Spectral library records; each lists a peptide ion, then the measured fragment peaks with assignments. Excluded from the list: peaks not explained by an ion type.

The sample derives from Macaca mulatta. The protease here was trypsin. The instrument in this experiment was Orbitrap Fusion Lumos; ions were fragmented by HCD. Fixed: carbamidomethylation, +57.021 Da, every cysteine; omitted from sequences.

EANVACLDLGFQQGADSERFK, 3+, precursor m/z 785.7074
173.092|16% (a2),
183.077|20% (b2-H2O),
186.087|8% (int. AN),
186.124|16% (int. NV-CO),
201.087|11% (b2),
214.118|10% (int. NV),
232.075|18% (int. AC),
285.155|5% (int. ANV),
286.139|4% (int. DLG),
297.120|66% (b3-H2O),
315.130|44% (b3),
331.143|6% (int. VAC),
345.161|5% (int. ACL),
386.204|12% (a4),
389.150|18% (int. CLD),
396.189|21% (b4-H2O),
414.199|16% (b4),
450.282|5% (y3),
460.185|14% (int. ACLD),
467.226|8% (b5-H2O),
485.235|4% (b5),
666.358|23% (y5),
685.331|9% (y12++),
685.831|12% (y12++ 13C),
741.872|15% (y13++),
742.369|23% (y13++ 13C),
781.383|13% (y6),
799.385|21% (y14++),
855.926|23% (y15++),
909.443|36% (y8),
935.946|35% (y16++),
936.443|48% (y16++ 13C),
962.457|7% (y17-H2O++),
962.940|6% (y17-NH3++),
971.461|69% (y17++),
971.961|100% (y17++ 13C),
1037.499|20% (y9),
1165.570|17% (y10),
1312.630|13% (y11),
1369.642|36% (y12),
1482.729|14% (y13),
1597.762|10% (y14)
P(correct): 0.99

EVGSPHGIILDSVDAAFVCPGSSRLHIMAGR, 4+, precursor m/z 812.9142
159.112|5% (int. SV-CO),
175.118|4% (y1),
187.071|4% (int. DA),
187.108|5% (int. SV),
201.123|21% (a2),
203.067|4% (int. DS),
211.107|6% (b2-H2O),
229.118|12% (b2),
258.108|4% (int. DAA),
284.124|3% (int. DSV-H2O),
286.139|3% (b3),
302.134|9% (int. DSV),
342.203|3% (int. ILD),
355.163|4% (b4-H2O),
373.175|4% (b4),
417.162|8% (int. DSVD),
436.735|4% (b9-H2O++),
481.245|6% (y13+++),
559.794|4% (b11++),
594.308|12% (b12-H2O++),
603.312|5% (b12++),
632.832|4% (y12-NH3++),
641.346|55% (y12++),
701.356|5% (b14-H2O++),
710.357|14% (b14++),
712.848|7% (y13-NH3++),
721.361|75% (y13++),
736.877|3% (b15-H2O++),
745.877|4% (b15++),
759.377|16% (b8-H2O),
770.895|69% (y14++),
777.390|12% (b8),
781.393|5% (b16++),
797.445|3% (y7),
835.922|4% (y15-NH3++),
844.430|98% (y15++),
872.463|31% (b9-H2O),
879.948|61% (y16++),
890.473|27% (b9),
915.468|50% (y17++),
959.493|6% (y27+++),
964.475|7% (y18-NH3++),
972.981|100% (y18++),
985.541|13% (b10-H2O),
1003.556|12% (b10),
1022.515|8% (y19++),
1066.026|9% (y20++),
1100.568|11% (b11-H2O),
1118.585|16% (b11),
1123.539|7% (y21++),
1124.044|10% (y21++ 13C),
1180.095|4% (y22++),
1180.589|7% (y22++ 13C),
1187.606|21% (b12-H2O),
1205.614|21% (b12),
1264.649|7% (y12-NH3),
1286.665|7% (b13-H2O),
1419.716|5% (b14),
1424.692|3% (y13-NH3),
1490.738|4% (b15),
1561.781|7% (b16)
P(correct): 0.99

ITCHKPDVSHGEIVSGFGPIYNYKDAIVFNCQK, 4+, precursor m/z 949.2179
258.145|11% (y2-NH3),
266.161|19% (int. HK),
278.115|13% (int. YN),
298.098|11% (int. CH),
357.161|16% (b3-H2O),
435.202|28% (y3),
484.236|15% (a4),
512.228|22% (b4),
549.245|28% (y4),
588.287|17% (b10++),
616.792|11% (b11++),
640.325|46% (b5),
681.319|100% (b12++),
696.314|63% (y5),
737.863|46% (b13++),
738.362|51% (b13++ 13C),
787.399|45% (b14++),
795.383|51% (y6),
830.908|13% (b15++),
850.418|21% (b16-H2O++),
852.405|15% (b7),
859.425|21% (b16++),
908.468|24% (y7),
919.457|12% (y24+++),
932.957|22% (b17++),
936.960|11% (y15++),
937.468|15% (y15++ 13C),
944.961|28% (precursor-NH3++++),
945.211|14% (precursor-NH3++++ 13C),
951.475|15% (b8),
952.469|17% (b18-H2O++),
961.467|59% (b18++),
965.485|22% (y16++),
979.503|36% (y8),
1052.185|16% (y28+++),
1066.530|30% (b20++),
1094.531|73% (y9),
1111.041|47% (y19++),
1160.573|34% (y20++),
1205.082|13% (b22++),
1217.114|11% (y21++),
1222.624|28% (y10),
1310.141|13% (y23++),
1310.642|25% (y23++ 13C),
1385.694|12% (y11),
1386.693|16% (y11 13C),
1482.709|12% (y12-NH3),
1499.732|33% (y12),
1662.786|19% (y13)
P(correct): 0.99